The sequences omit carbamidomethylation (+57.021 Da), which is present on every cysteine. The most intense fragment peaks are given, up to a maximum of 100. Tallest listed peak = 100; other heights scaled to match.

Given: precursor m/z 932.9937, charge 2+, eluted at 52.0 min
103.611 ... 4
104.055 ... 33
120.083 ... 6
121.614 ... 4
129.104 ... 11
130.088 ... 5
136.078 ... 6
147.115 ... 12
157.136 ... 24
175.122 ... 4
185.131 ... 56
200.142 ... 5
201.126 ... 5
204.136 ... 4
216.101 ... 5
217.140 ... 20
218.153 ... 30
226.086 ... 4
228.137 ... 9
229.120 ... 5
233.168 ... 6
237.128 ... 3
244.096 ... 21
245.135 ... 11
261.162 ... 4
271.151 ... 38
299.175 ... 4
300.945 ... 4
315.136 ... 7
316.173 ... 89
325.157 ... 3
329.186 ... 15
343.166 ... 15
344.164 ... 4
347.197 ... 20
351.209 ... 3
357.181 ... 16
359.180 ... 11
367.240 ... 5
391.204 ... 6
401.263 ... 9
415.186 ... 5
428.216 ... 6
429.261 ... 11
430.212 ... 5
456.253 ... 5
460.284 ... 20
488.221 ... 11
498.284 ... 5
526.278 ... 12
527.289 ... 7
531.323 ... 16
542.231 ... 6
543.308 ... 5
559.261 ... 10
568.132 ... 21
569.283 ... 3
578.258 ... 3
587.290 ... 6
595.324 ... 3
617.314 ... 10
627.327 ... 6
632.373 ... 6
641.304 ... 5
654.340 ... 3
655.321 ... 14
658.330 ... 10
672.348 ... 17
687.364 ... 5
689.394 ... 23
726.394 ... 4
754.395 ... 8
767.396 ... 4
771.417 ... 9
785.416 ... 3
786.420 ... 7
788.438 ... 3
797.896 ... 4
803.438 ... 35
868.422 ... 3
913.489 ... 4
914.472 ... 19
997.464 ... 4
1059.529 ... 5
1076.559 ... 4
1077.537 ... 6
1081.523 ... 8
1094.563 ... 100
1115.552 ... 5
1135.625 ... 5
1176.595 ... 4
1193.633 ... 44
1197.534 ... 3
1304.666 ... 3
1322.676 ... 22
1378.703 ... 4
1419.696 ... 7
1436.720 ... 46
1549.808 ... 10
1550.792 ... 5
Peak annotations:
* 1094.563 = y10
* 316.173 = b3
* 185.131 = b2
* 1436.720 = y13
* 1193.633 = y11
* 803.438 = y8
* 104.055 = Imm-M
* 218.153 = y2
* 157.136 = a2
* 689.394 = y7
* 1322.676 = y12
* 244.096 = internal NE
* 347.197 = y3
* 217.140 = internal LM-CO
* 460.284 = y4
* 914.472 = y9-NH3
* 672.348 = b6
* 531.323 = y5
* 357.181 = internal INE
* 329.186 = y3-H2O
* 343.166 = internal NEV
* 655.321 = b6-NH3
* 147.115 = y1
* 526.278 = b5-NH3
* 488.221 = internal MINE
* 129.104 = y1-H2O
* 245.135 = internal LM
* 429.261 = b4
* 359.180 = internal MIN
* 1549.808 = y14
* 228.137 = internal IN
* 771.417 = b7
* 401.263 = a4
* 754.395 = b7-NH3
* 1419.696 = y13-NH3
* 632.373 = y6
* 391.204 = internal VYQ
* 136.078 = Imm-Y
* 1077.537 = y10-NH3
* 130.088 = y1-NH3
* 456.253 = internal INEV
* 543.308 = b5
* 216.101 = internal NE-CO
* 201.126 = y2-NH3
* 229.120 = internal EV
* 200.142 = y2-H2O
* 913.489 = y9-H2O
* 1176.595 = b10
* 226.086 = internal NE-H2O
* 1076.559 = y10-H2O
* 344.164 = internal NGTA
* 325.157 = internal NEV-H2O
* 1304.666 = y12-H2O
* 654.340 = b6-H2O
Sequences that fit:
- ALMINEVYQNGTALEAK, firm
Molecular formula: C81H133N21O27S
Theoretical neutral mass: 1863.9400 Da
Error: +17.6 ppm
Matched intensity: 77%
Cleavages seen: 14 of 16
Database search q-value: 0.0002
Measured neutral mass: 1863.973 Da
Residues the ladder does not order: A1-L2, Y8-Q9

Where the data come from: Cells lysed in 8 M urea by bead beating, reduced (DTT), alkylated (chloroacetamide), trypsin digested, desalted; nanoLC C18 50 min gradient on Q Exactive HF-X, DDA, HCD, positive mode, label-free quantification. Conditions of this sample: material: bacterial cells; medium: meat simulation medium; time: exponential growth phase. The proteins had been digested by trypsin. Spectra were recorded on Q Exactive HF-X using HCD fragmentation.